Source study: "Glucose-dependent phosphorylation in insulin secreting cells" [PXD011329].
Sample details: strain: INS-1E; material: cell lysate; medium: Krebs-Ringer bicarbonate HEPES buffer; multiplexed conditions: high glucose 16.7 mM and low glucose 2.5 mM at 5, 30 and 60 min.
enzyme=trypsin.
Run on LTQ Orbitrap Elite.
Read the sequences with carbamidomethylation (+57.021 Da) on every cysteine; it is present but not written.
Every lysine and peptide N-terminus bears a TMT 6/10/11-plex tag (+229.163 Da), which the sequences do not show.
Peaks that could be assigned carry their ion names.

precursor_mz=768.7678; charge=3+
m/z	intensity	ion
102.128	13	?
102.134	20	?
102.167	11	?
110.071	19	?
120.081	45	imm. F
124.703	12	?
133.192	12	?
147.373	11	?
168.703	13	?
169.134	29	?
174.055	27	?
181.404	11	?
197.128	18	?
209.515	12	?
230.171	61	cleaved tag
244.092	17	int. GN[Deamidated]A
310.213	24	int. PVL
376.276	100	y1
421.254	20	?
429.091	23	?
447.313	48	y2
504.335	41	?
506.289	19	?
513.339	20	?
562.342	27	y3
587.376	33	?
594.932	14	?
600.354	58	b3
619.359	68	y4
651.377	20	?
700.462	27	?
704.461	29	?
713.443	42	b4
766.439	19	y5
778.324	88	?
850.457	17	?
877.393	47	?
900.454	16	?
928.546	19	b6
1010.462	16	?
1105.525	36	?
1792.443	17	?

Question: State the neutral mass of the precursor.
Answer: 2303.282 Da; that is (m/z − 1.00728) times 3.

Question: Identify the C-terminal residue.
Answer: Lysine, written K.

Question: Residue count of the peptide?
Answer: 17 residues.

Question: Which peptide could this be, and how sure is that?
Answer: EQLLQSTPVLEAFGN[Deamidated]AK (99%)